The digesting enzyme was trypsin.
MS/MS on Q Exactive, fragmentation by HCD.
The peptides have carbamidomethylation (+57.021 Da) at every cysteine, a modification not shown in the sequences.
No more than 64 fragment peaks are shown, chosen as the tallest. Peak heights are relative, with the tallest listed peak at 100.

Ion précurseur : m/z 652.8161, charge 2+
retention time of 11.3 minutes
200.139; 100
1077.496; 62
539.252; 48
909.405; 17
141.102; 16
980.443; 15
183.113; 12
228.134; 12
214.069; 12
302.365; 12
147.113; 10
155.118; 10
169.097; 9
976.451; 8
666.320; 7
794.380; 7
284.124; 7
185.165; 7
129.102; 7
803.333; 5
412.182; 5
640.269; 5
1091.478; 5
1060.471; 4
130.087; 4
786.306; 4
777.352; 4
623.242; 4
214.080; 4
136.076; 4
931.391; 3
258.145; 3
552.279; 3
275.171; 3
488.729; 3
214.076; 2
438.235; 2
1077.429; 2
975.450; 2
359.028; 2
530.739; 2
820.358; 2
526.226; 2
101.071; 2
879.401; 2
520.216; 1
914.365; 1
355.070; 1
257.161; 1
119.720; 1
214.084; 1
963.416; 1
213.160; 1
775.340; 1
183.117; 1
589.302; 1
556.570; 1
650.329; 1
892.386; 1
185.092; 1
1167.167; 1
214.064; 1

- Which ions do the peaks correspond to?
  147.113,y1 +K
275.171,y2 +Q
438.235,y3 +Y
552.279,y4 +N
666.320,y5 +N
794.380,y6 +Q
909.405,y7 +D
980.443,y8 +A
1077.496,y9 +P
539.252,y9++
228.134,b2 +NI
129.102,y1-H2O
130.087,y1-NH3
257.161,y2-H2O
258.145,y2-NH3
777.352,y6-NH3
892.386,y7-NH3
963.416,y8-NH3
1060.471,y9-NH3
530.739,y9-NH3++
200.139,a2
141.102,int(PA-CO)
169.097,int(PA)
284.124,int(PAD)
412.182,int(PADQ)
520.216,int(QNNY)
526.226,int(PADQN)
640.269,int(PADQNN)
101.071,immonium Q
136.076,immonium Y

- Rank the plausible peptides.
    NIPADQNNYQK 99%

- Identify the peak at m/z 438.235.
  The peak at m/z 438.235 belongs to y3, i.e. the last 3 residues (YQK), charge 1+.

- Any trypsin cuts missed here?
  Count: 0.